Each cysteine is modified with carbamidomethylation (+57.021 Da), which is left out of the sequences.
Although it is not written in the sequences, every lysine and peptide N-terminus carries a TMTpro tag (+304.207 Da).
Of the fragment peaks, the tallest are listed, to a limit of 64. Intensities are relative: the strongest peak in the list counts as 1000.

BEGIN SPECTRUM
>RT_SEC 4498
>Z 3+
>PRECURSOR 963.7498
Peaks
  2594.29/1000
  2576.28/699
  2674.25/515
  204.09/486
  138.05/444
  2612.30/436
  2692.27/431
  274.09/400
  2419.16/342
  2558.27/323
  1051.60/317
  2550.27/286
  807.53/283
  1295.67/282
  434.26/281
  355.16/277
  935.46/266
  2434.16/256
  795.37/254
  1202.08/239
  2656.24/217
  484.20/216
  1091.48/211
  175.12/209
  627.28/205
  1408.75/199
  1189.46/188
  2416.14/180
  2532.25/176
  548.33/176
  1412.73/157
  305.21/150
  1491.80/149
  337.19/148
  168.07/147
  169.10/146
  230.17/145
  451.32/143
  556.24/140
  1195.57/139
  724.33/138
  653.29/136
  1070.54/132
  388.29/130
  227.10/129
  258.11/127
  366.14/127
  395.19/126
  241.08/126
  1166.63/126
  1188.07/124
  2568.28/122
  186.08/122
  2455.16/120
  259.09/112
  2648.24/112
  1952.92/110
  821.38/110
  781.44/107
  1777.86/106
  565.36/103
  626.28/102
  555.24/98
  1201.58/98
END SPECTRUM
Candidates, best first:
1. ES[Phospho]SES[Phospho]TNTT[Phospho]IEDEDTKVR (confidence 0.15)
2. ES[Phospho]S[Phospho]ESTNTT[Phospho]IEDEDTKVR (confidence 0.15)
3. ESS[Phospho]ES[Phospho]TNTT[Phospho]IEDEDTKVR (confidence 0.10)
4. ES[Phospho]SEST[Phospho]NTT[Phospho]IEDEDTKVR (confidence 0.10)
5. something else (confidence 0.50)
Precursor neutral mass: 2888.228 Da
Labelled peaks under the best match: 175.12: y1, 807.53: y4, 1051.60: y6, 1166.63: y7, 1295.67: y8, 1408.75: y9, 434.26: b1, 1491.80: y10-H3PO4, 305.21: cleaved tag

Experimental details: This one is from Rattus norvegicus. Recorded for this sample: material: hippocampus; time: aged (70 weeks old at start); extract: phosphopeptide enrichment; tmt mix: ethanol gavage and water gavage rats; fraction: 11. For digestion, trypsin was used. Analysis was carried out on Q Exactive HF.